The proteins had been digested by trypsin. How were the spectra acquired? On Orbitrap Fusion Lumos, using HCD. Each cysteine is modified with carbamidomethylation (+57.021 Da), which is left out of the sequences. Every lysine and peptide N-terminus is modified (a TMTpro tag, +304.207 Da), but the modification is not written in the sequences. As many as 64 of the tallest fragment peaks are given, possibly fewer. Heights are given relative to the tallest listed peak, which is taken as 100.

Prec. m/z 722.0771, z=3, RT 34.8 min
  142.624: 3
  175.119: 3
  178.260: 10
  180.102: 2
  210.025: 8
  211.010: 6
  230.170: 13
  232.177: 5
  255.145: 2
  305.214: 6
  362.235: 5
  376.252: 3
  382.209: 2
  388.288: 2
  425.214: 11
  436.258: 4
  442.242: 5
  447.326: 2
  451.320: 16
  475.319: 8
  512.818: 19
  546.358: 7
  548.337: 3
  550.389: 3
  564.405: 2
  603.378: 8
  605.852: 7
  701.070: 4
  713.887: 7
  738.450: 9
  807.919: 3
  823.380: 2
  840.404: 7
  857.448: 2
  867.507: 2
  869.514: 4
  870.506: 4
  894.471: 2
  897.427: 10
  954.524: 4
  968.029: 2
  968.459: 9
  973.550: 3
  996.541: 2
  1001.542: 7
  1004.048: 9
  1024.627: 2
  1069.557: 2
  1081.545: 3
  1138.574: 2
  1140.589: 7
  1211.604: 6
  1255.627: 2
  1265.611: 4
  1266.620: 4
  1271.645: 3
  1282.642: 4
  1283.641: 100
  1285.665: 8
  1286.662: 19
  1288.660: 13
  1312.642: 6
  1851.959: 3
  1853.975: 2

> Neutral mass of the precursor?
First m/z − 1.00728, then × 3: 2163.209 Da.

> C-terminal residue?
Lysine, K.

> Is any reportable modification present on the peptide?
Yes, it is modified: deamidation on N4.

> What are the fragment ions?
451.320 y1 +K, 550.389 y2 +V, 738.450 y4 +GM, 954.524 y6 +TD, 1069.557 y7 +D, 1140.589 y8 +A, 1255.627 y9 +N(+0.98), 376.252 b1 +A, 1024.627 b4 +KTN(+0.98), 512.818 b4^2+, 548.337 b5^2+ +A, 605.852 b6^2+ +D, 713.887 b8^2+ +TD, 807.919 b10^2+ +GM, 857.448 b11^2+ +V, 305.214 cleaved tag

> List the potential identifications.
#1 AKTN(+0.98)ADTDGMVK, 98%